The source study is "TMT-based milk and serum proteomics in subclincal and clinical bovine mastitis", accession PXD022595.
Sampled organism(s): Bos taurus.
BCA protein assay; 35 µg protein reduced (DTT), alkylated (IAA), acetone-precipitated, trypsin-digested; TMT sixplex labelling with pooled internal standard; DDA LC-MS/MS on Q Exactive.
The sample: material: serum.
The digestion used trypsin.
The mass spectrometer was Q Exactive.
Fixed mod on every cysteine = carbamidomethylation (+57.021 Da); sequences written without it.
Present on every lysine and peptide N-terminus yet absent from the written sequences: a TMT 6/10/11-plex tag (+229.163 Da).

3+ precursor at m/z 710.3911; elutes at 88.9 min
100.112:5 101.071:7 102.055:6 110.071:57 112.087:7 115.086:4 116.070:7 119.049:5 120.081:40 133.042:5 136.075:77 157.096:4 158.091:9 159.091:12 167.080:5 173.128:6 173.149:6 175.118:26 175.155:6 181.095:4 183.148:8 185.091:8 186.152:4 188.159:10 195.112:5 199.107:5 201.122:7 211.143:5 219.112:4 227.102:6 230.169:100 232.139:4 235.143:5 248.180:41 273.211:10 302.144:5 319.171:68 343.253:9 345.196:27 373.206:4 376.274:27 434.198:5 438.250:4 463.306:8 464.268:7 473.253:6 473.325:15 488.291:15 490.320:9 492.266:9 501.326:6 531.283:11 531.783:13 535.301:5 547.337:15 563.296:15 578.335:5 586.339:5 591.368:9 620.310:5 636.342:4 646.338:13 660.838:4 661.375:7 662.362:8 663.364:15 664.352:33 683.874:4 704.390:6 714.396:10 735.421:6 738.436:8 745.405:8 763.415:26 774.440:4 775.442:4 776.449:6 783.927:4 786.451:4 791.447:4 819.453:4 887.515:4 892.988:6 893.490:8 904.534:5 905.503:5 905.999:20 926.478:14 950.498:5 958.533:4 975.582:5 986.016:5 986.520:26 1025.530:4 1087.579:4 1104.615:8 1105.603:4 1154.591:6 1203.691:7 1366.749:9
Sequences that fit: {"DFATVYVEAIKDSGR": "confident"}
Molecular formula: C90[13C]8H155N21[15N]2O29
Calculated mass: 2128.1570 Da
Precursor error: -2.6 ppm
Matched intensity: 56%
Taxon: Bos taurus
Assigned peaks: immonium E at 102.06, immonium R-NH3 at 112.09, immonium F at 120.08, immonium Y at 136.08, y1-NH3 at 158.09, int TV-CO at 173.13, y1 at 175.12, int TV at 201.12, int FA at 219.11, whole tag at 230.17, y2 at 232.14, y3-NH3 at 302.14, y3 at 319.17, b1 at 345.20, y4 at 434.20, a2 at 464.27, y7 2+ at 488.29, b2 at 492.27, a3 at 535.30, b3 at 563.30, b4-H2O at 646.34, b4 at 664.35, y10 2+ at 683.87, parent-H2O 3+ at 704.39, a5 at 735.42, b5-H2O at 745.41, b5 at 763.42, y12 2+ at 783.93, y5 at 791.45, y13 2+ at 819.45, y6-NH3 at 887.52, y14 2+ at 892.99, y14 2+ 13C at 893.49, y6 at 904.53, b12 2+ at 906.00, b6 at 926.48, y7 at 975.58, y8-NH3 at 1087.58, y8 at 1104.62, b8 at 1154.59, y9 at 1203.69, y10 at 1366.75